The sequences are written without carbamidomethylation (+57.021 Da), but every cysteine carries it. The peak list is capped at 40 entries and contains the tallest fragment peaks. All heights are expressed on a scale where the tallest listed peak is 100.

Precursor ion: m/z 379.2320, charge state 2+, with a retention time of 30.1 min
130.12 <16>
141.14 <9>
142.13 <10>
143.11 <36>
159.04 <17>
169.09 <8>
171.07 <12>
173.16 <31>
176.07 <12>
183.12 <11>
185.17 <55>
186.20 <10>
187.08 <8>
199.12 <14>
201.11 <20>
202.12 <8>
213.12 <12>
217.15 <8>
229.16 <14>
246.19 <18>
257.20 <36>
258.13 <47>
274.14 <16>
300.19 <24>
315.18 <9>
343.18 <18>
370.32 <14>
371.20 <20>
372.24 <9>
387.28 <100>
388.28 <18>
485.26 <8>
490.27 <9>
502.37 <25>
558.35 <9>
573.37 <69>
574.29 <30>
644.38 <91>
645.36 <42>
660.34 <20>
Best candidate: IAADIVR
Confidence: weak
Competing matches: IAADLVR (weak)
Precursor neutral mass: 756.449 Da
Assignments for the leading candidate: b2 185.17 | y2-NH3 257.20 | y2 274.14 | a4 343.18 | parent-H2O++ 370.32 | b4 371.20 | y3 387.28 | y3 isotope 388.28 | y4-NH3 485.26 | y4 502.37 | y5 573.37 | y5 isotope 574.29 | y6 644.38 | y6 isotope 645.36

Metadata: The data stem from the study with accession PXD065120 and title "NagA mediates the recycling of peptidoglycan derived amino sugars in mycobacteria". The biological material was derived from Mycolicibacterium smegmatis. Whole-cell proteomics of Mycobacterium smegmatis wild type and a nagA deletion mutant grown in 7H9 medium to mid-exponential phase. The study asks how loss of the GlcNAc-6-P deacetylase NagA changes cell wall related protein abundance. Recorded for this sample: material: whole cells; medium: Middlebrook 7H9; time: mid-exponential phase (OD600 0.8); genotype: nagA deletion mutant. The enzyme used for digestion was trypsin. These spectra were measured on Orbitrap Fusion. Fragments were measured at unit resolution, so match them within 0.5 m/z.